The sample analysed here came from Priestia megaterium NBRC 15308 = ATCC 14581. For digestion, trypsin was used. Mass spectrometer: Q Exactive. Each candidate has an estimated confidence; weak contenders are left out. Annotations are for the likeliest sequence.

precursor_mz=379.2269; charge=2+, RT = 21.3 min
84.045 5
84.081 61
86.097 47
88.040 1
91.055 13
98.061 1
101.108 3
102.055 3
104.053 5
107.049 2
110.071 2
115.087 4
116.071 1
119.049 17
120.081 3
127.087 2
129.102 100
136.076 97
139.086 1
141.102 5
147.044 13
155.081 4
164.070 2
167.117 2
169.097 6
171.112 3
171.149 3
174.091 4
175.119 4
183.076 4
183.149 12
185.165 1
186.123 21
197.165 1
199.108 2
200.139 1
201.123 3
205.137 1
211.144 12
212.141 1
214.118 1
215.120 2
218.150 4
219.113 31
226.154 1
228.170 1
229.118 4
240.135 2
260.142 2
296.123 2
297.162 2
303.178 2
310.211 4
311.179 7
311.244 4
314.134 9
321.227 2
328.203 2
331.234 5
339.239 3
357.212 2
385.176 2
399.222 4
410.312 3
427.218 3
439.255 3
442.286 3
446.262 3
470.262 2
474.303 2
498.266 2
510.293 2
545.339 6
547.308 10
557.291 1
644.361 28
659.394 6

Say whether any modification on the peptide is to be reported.
Negative.

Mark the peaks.
y2 218.150
y3 331.234
y4 446.262
y5 547.308
y6 644.361
b2 211.144
b4 427.218
y1-H2O 129.102
y2-H2O 200.139
y2-NH3 201.123
y4-NH3²⁺ 215.120
a2 183.149
a4 399.222
immonium K-NH3 84.081
immonium L/I 86.097
immonium D 88.040
immonium K 101.108

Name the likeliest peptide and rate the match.
IPTDIAK [near certain, 98%]

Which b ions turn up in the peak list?
b2 and b4.

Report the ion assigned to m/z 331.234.
The signal at m/z 331.234 corresponds to y3, namely the last 3 residues (IAK), charge 1+.

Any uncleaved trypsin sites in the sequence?
Count: 0.

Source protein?
Glucokinase (glcK, A0A0B6AI52), residues 44 to 50.